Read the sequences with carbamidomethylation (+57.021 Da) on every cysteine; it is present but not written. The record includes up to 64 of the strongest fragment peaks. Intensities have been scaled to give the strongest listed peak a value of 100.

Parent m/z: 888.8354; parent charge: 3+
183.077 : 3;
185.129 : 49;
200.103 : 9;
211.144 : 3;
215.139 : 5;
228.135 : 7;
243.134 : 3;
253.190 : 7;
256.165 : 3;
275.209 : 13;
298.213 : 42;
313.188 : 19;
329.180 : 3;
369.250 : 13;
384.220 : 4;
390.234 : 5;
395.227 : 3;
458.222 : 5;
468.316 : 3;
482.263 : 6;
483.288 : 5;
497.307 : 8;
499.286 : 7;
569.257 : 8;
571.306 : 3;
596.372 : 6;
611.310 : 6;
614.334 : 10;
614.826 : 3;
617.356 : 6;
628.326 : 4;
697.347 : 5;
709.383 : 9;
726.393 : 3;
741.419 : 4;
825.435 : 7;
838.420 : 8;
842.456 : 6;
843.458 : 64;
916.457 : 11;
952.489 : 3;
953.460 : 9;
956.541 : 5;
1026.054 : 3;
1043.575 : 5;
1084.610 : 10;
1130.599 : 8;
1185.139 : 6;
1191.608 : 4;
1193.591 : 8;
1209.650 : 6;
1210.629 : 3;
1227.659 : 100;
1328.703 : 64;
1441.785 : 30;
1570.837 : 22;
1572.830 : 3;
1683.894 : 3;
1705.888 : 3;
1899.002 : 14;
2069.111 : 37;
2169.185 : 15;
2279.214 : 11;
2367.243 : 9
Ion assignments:
- 275.209: y2
- 390.234: y3
- 617.356: y5
- 843.458: y7
- 956.541: y8
- 1043.575: y9
- 1130.599: y10
- 1227.659: y11
- 614.334: y11^2
- 1328.703: y12
- 1441.785: y13
- 1570.837: y14
- 1683.894: y15
- 842.456: y15^2
- 1899.002: y17
- 2069.111: y19
- 1084.610: y20^2
- 2367.243: y22
- 185.129: b2
- 298.213: b3
- 369.250: b4
- 497.307: b5
- 596.372: b6
- 825.435: y7-18
- 1209.650: y11-18
- 1210.629: y11-17
- 1026.054: y19-18^2
- 2279.214: y21-17
- 200.103: int(AQ)
- 211.144: int(LP)
- 215.139: int(LT)
- 228.135: int(QV)
- 243.134: int(LE)
- 313.188: int(LAQ)
- 329.180: int(LTN)
- 458.222: int(TNLE)
- 482.263: int(PSSLP)
- 569.257: int(PENID)
- 697.347: int(PENIDK)
Assignment: ALLAQVGLTNLEITPSSLPENIDKK
Match confidence: high
Molecular formula: C118H202N30O39
Mass error: +3.7 ppm
Share of listed intensity explained: 82%
Backbone bonds with an ion: 18 of 24
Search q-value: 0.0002
Species: Verticillium dahliae

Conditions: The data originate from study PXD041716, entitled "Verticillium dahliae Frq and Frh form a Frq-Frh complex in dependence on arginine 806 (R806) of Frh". In terms of species, the sample is from Verticillium dahliae JR2. Recorded for this sample: strain: JR2; material: mycelium; medium: simulated xylem medium; time: 2 days; extract: GFP pull-down eluate. Digestion: trypsin. Measurements were performed with Q Exactive HF as the instrument. The software merged each recognised isotope cluster into one peak at charge 1.